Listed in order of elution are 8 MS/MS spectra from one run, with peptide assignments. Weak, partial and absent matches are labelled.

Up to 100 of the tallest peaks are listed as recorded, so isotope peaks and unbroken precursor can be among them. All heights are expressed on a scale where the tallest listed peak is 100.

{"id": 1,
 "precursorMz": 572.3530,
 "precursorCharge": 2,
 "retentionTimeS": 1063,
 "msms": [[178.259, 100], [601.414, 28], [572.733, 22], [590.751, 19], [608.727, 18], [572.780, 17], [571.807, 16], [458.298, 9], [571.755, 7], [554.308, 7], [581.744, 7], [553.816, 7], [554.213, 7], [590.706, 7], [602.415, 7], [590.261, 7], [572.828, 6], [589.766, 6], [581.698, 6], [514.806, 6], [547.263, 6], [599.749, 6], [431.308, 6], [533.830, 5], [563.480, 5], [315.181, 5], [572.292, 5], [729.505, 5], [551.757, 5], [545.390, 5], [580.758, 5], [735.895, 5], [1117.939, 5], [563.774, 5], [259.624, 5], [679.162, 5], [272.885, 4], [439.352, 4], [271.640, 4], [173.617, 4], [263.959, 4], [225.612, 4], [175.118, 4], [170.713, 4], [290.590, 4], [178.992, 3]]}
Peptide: EVWKGIKKR
Confidence: fairly high, 90%
Modified residues: none
Chemical formula: C53H90N16O12
Labelled peaks: y_1 175.12, y_3 431.31, y_5 601.41, y_6 729.51, y_7++ 458.30, y_5 isotope 602.42

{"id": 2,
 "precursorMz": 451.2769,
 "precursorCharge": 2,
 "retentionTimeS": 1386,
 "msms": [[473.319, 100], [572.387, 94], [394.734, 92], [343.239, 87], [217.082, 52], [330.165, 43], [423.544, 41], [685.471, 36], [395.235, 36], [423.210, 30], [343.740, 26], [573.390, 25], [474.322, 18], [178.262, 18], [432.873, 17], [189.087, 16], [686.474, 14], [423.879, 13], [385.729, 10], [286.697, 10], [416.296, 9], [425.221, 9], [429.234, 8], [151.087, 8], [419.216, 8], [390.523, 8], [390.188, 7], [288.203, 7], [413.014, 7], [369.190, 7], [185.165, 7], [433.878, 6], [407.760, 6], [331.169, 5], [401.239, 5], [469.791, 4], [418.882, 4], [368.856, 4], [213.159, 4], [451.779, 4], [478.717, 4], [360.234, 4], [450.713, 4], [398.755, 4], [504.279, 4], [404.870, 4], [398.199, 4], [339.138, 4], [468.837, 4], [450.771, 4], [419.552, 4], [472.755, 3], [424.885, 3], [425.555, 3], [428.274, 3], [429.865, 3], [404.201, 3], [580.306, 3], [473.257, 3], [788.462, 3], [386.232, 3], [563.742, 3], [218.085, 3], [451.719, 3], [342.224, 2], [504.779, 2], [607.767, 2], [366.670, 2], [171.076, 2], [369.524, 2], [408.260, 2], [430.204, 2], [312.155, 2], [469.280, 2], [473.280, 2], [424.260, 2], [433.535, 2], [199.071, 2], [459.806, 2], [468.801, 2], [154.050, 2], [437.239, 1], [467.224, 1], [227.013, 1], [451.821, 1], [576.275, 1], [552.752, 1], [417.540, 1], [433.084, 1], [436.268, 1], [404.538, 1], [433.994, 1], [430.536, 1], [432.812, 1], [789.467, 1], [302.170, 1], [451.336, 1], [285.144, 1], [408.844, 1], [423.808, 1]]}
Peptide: SEIVGKRI
Confidence: fairly high, 95%
Modified residues: none
Chemical formula: C39H72N12O12
Labelled peaks: y_2 288.20, y_3 416.30, y_4 473.32, y_5 572.39, y_5++ 286.70, y_6 685.47, y_6++ 343.24, y_7++ 407.76, b_2 217.08, b_3 330.17, b_4 429.23, b_7++ 385.73, y_7-H2O++ 398.76, b_2-H2O 199.07, b_3-H2O 312.16, a_2 189.09, a_3 302.17, a_4 401.24, internal IV-CO 185.17, internal IV 213.16, internal GKR 342.22, b_2 isotope 218.09, b_3 isotope 331.17, y_6++ isotope 343.74, b_7++ isotope 386.23, y_7++ isotope 408.26, y_4 isotope 474.32, y_5 isotope 573.39, y_6 isotope 686.47

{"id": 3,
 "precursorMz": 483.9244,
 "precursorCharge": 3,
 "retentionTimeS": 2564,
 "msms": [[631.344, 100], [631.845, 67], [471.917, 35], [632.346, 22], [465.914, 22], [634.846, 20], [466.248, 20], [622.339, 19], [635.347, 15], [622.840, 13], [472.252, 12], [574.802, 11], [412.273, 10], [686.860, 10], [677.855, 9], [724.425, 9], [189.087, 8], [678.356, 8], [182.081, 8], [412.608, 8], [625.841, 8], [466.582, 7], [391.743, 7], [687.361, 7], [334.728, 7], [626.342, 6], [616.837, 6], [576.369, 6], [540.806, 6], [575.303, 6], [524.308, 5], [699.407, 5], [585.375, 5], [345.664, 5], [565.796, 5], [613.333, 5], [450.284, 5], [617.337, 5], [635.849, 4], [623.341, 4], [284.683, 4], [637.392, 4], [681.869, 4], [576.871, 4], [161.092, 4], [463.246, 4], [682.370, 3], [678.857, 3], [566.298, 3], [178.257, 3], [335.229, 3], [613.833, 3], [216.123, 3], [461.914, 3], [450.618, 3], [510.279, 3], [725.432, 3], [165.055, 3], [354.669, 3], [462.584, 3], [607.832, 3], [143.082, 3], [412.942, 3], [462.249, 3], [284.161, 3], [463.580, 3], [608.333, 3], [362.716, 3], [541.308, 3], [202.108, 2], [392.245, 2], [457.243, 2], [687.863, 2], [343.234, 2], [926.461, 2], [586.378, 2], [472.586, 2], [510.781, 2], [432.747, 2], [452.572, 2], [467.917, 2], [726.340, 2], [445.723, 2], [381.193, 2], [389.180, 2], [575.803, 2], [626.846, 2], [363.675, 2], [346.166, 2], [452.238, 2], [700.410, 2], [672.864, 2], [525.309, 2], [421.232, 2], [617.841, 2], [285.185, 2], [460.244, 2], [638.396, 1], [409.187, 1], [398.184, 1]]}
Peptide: STLEHGTSLKTLY
Confidence: high, 98%
Modified residues: none
Chemical formula: C64H104N16O22
Labelled peaks: y_1 182.08, y_4 524.31, y_5 637.39, y_6 724.43, y_6++ 362.72, y_9++ 510.28, y_10++ 574.80, y_11++ 631.34, y_11+++ 421.23, y_12++ 681.87, b_2 189.09, b_7 726.34, b_7++ 363.68, b_9 926.46, b_12++ 634.85, y_8-H2O++ 432.75, y_10-H2O++ 565.80, y_11-H2O++ 622.34, y_12-H2O++ 672.86, b_3-H2O 284.16, b_7-H2O++ 354.67, b_8-H2O++ 398.18, b_12-H2O++ 625.84, a_2 161.09, internal LKT 343.23, y_9++ isotope 510.78, y_4 isotope 525.31, y_10-H2O++ isotope 566.30, y_10++ isotope 575.30, y_10++ 2nd isotope 575.80, y_11-H2O++ isotope 622.84, y_11-H2O++ 2nd isotope 623.34, b_12-H2O++ isotope 626.34, b_12-H2O++ 2nd isotope 626.85, y_11++ isotope 631.85, y_11++ 2nd isotope 632.35, b_12++ isotope 635.35, b_12++ 2nd isotope 635.85, y_5 isotope 638.40, y_12++ isotope 682.37, y_6 isotope 725.43

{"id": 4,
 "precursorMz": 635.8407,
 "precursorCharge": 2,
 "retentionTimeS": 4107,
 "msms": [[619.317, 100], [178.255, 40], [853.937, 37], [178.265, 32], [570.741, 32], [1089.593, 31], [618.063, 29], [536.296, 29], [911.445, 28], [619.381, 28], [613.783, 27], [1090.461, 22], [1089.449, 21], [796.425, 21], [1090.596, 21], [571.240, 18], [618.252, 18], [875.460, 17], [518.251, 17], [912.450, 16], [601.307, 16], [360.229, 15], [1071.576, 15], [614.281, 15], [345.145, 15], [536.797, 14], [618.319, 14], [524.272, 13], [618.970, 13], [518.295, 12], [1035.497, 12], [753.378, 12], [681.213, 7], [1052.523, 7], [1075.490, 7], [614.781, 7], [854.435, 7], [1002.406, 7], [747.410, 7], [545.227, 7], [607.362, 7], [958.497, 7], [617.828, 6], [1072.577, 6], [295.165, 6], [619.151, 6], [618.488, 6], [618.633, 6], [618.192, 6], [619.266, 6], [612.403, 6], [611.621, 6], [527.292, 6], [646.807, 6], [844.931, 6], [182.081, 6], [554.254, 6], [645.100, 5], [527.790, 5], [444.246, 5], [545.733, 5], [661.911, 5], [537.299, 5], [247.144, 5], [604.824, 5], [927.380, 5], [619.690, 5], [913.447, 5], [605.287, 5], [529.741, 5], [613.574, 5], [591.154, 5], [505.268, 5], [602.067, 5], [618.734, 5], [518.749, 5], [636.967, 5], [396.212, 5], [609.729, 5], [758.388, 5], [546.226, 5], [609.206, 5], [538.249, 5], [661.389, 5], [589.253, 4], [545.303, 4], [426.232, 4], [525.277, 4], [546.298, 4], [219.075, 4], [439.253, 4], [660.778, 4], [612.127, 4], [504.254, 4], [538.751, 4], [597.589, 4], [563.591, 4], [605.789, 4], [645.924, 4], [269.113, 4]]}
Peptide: VFIGTGATGATLY
Confidence: fairly high, 90%
Modified residues: none
Chemical formula: C59H91N13O18
Labelled peaks: y_1 182.08, y_2 295.17, y_3 396.21, y_5 524.27, y_8 753.38, y_10 911.45, b_2 247.14, b_3 360.23, b_5 518.30, b_8 747.41, b_10 875.46, b_12 1089.59, b_11-H2O 958.50, b_12-H2O 1071.58, y_5 isotope 525.28, y_10 isotope 912.45, y_10 2nd isotope 913.45, b_12-H2O isotope 1072.58, b_12 isotope 1090.60

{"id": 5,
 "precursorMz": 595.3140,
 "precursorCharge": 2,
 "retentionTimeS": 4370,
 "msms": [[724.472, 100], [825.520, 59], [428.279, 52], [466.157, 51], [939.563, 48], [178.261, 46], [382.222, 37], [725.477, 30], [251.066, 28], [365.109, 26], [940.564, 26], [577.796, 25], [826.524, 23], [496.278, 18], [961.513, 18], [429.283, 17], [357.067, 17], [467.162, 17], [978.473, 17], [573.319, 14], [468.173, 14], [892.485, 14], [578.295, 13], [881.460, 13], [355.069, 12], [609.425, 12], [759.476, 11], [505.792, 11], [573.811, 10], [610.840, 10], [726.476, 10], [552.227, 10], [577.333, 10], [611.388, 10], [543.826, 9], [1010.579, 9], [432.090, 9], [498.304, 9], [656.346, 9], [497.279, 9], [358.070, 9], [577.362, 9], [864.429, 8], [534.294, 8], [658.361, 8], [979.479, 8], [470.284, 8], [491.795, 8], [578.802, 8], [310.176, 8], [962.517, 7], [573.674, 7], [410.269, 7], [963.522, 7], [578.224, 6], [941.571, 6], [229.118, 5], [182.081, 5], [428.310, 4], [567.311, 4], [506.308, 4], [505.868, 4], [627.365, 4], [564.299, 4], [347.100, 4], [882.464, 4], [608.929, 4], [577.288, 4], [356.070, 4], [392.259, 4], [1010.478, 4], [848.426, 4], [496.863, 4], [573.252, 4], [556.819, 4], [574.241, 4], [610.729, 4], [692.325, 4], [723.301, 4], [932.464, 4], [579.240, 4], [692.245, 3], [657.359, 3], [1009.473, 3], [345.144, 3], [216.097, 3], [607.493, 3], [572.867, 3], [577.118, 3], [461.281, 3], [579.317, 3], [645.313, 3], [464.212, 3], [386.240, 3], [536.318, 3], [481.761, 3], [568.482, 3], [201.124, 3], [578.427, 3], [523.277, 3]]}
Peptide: no peptide assigned

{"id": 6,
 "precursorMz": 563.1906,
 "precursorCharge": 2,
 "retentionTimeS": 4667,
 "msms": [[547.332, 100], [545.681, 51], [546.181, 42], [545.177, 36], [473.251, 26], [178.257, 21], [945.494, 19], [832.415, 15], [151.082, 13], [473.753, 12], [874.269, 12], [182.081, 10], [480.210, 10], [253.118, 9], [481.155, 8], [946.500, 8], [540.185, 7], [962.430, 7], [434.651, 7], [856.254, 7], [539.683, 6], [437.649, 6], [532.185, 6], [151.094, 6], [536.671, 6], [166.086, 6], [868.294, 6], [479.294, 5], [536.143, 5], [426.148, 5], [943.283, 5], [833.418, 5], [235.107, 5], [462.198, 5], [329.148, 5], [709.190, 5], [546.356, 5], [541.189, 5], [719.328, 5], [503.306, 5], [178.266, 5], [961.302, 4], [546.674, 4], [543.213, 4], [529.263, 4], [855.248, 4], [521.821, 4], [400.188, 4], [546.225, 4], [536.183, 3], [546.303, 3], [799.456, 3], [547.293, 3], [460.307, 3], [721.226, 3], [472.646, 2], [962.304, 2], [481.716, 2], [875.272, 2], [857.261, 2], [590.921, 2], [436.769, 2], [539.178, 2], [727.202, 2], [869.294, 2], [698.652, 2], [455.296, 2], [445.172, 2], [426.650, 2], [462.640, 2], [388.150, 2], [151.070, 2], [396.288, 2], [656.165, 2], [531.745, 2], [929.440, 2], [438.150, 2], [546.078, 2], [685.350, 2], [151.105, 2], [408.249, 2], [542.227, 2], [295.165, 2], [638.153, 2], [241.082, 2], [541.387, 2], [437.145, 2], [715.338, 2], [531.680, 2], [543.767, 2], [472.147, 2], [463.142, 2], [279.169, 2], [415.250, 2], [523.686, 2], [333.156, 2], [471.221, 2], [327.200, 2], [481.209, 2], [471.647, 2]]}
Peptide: unidentified

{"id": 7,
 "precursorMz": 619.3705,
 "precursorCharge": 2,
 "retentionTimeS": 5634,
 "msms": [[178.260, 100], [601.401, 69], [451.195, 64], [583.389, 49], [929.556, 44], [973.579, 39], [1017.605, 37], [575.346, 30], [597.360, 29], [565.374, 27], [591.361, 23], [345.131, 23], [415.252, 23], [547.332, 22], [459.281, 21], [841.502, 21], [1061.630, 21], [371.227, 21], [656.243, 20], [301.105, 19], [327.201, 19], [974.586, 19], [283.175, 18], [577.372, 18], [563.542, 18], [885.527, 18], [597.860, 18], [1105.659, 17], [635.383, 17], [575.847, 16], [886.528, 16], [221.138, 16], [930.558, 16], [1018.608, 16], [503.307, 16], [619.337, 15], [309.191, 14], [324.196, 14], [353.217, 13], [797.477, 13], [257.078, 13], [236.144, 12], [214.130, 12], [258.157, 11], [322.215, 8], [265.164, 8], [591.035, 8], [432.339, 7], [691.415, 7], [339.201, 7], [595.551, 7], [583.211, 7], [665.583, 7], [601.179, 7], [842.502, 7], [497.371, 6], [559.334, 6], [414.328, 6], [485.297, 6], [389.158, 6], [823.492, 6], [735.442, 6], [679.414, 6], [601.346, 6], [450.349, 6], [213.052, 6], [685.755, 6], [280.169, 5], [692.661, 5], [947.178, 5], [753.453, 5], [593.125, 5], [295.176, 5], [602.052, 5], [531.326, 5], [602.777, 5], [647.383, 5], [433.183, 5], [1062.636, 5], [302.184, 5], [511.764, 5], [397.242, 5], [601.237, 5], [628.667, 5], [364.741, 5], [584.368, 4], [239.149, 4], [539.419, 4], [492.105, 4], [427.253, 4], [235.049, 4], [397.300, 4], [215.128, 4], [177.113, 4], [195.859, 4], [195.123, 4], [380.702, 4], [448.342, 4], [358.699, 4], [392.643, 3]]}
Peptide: unknown

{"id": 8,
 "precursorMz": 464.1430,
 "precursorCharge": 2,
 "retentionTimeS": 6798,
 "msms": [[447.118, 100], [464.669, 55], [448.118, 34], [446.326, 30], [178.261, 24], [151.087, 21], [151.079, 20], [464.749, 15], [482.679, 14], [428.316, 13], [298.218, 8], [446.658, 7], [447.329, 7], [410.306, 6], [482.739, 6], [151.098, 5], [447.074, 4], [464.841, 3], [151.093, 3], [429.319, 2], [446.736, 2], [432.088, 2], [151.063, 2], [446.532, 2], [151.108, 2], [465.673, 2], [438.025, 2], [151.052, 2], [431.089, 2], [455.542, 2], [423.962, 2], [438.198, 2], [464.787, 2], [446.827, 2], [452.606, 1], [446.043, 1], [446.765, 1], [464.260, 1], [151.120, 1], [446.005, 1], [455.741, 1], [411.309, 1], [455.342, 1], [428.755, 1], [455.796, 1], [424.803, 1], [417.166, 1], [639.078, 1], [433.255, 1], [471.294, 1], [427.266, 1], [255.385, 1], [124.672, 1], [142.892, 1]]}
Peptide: none found

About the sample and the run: The sample under study is from Homo sapiens. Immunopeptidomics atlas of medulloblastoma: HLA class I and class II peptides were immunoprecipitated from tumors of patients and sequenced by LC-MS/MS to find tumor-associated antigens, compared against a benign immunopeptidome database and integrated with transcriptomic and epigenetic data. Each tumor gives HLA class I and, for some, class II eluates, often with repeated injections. Sample conditions: material: brain tumor tissue; clinical group: medulloblastoma; extract: HLA class I immunoprecipitation (W6/32). Digestion: none; peptides measured without protease treatment. Setup: Orbitrap Fusion Lumos, CID.